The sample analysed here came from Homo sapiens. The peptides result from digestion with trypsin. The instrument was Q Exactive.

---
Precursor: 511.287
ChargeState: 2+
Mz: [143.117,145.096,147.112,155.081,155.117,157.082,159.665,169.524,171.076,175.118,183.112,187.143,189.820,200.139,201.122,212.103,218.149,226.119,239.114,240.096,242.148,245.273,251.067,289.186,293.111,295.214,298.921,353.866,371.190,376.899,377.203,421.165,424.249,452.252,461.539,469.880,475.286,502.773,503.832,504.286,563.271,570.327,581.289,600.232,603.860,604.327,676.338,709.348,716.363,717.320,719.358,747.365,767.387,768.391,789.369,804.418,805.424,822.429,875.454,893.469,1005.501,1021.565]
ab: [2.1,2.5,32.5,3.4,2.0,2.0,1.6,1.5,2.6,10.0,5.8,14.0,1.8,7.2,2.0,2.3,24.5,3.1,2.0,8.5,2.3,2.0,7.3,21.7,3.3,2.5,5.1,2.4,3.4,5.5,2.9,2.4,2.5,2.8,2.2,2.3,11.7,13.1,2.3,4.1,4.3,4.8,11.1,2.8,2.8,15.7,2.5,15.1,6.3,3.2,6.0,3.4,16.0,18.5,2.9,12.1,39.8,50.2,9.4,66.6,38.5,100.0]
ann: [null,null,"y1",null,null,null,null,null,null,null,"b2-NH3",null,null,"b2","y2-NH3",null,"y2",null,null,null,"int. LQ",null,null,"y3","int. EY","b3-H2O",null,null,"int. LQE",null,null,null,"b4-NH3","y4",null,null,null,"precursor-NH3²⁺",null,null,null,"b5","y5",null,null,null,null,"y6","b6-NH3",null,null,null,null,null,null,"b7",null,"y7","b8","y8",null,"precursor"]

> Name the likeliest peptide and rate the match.
KALQEYAAK
Match probability: 0.99